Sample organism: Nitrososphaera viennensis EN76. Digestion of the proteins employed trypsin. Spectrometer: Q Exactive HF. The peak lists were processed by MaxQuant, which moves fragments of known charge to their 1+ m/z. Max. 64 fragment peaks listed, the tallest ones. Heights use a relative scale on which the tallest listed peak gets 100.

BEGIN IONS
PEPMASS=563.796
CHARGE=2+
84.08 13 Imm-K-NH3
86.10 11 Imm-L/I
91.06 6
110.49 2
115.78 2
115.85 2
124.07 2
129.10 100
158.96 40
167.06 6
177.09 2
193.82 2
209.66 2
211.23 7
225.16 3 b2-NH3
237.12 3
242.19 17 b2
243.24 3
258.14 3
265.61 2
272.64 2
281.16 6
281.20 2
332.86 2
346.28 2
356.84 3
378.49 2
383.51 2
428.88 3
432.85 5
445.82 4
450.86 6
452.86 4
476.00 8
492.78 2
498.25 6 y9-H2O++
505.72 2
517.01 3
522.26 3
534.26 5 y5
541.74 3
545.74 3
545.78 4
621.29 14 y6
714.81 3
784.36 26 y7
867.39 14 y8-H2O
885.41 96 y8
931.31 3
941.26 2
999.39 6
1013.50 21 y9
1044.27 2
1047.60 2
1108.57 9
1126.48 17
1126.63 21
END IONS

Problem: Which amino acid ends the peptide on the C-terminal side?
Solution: The residue is arginine (R).

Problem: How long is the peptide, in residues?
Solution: The peptide has 10 residues.

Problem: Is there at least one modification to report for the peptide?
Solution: No, none.

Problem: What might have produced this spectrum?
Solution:
* IKTYSNSTGR: firm, 99%